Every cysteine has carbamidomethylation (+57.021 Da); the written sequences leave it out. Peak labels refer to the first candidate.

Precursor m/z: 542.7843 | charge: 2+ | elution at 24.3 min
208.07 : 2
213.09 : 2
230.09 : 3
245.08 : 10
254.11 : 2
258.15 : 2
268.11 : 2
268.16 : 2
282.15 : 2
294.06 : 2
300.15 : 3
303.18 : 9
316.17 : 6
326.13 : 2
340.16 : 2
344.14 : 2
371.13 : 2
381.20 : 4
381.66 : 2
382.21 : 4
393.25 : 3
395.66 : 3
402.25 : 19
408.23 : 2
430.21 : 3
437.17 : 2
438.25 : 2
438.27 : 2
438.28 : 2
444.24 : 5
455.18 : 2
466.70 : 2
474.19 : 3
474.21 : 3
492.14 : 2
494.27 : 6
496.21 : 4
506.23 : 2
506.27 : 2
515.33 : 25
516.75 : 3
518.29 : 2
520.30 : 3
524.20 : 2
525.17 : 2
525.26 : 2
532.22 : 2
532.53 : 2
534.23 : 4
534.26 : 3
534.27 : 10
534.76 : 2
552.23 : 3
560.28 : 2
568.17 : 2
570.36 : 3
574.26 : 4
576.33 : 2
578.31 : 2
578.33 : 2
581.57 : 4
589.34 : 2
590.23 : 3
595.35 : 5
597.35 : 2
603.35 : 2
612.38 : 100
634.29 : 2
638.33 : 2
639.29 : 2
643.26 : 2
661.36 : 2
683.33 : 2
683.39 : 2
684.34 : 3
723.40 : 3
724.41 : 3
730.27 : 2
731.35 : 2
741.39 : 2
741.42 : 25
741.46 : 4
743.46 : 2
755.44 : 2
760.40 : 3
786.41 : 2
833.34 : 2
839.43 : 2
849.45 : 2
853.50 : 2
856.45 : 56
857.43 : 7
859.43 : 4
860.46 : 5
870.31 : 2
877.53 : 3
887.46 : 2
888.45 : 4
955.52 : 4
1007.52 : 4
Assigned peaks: {"303.18": "y2", "402.25": "y3", "515.33": "y4", "612.38": "y5", "741.42": "y6", "856.45": "y7", "955.52": "y8", "344.14": "b3", "683.33": "b6", "595.35": "y5-17", "839.43": "y7-17", "326.13": "b3-18", "455.18": "b4-18", "552.23": "b5-18", "534.27": "p-17^2+", "245.08": "int DE"}
Top candidate: EVDEPLVQR, probability 99%
Formula: C46H77N13O17
Calculated monoisotopic mass: 1083.5560 Da
Precursor mass error: -1.8 ppm
Share of listed intensity explained: 55%
Measured neutral mass: 1083.554 Da

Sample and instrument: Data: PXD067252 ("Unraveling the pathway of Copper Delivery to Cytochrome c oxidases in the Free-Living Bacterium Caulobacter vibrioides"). This sample is of Caulobacter vibrioides NA1000 origin. Recorded for this sample: strain: NA1000; material: whole cells. The peptides result from digestion with trypsin. Instrument: timsTOF Pro.